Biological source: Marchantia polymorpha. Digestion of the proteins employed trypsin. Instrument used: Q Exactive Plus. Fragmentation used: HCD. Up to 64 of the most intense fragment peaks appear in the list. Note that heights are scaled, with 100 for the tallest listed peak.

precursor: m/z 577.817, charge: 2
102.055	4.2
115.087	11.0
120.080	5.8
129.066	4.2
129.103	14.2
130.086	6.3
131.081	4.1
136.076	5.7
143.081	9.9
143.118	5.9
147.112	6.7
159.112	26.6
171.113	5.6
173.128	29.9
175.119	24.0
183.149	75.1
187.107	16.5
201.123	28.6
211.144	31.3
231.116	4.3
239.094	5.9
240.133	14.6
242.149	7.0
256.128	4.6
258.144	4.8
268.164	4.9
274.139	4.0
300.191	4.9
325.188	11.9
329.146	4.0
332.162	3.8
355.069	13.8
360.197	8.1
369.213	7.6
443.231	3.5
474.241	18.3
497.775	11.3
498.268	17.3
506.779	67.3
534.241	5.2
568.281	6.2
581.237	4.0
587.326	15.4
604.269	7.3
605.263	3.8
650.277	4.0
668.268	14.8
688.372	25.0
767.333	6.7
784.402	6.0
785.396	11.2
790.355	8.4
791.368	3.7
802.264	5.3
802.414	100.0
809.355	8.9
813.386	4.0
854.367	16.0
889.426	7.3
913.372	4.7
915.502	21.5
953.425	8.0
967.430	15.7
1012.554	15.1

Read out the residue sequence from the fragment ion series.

With m/z 577.817 and charge 2+, the precursor has a neutral mass of 1153.619 Da.

y series, read from the C-terminus, starting from water plus a proton (19.018):
y1 175.119: +156.101 = R
y3 360.197: +185.078 = a gap (could be A + N, or G + Q, in either order)
y4 474.241: +114.044 = N
y5 587.326: +113.085 = L/I
y6 688.372: +101.046 = T
y7 802.414: +114.042 = N
y8 915.502: +113.088 = L/I
y9 1012.554: +97.052 = P
MH+ - last y ion: 142.07 = a gap consistent with A + A

The b ladder begins at 1.007 (a proton) and is read from the N-terminus:
b2 143.081: +142.074 = a gap consistent with A + A
b3 240.133: +97.052 = P

Result: <142.074>PLNTLN<185.078>R, incomplete where a mass is shown. Any L could be I.

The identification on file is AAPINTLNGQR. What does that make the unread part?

AA accounts for the 142.074 gap (calc. 142.074).
GQ accounts for the 185.078 gap (calc. 185.080).
Whole peptide: calculated 1153.620 Da, measured 1153.619.

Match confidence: very strong, 99%
Peak annotations:
  115.087 a2
  143.081 b2
  175.119 y1
  183.149 int(PI-CO)
  211.144 int(PI)
  240.133 b3
  325.188 int(PIN)
  360.197 y3
  474.241 y4
  497.775 y9-H2O(2+)
  498.268 y9-NH3(2+)
  506.779 y9(2+)
  587.326 y5
  688.372 y6
  784.402 y7-H2O
  785.396 y7-NH3
  802.414 y7
  915.502 y8
  1012.554 y9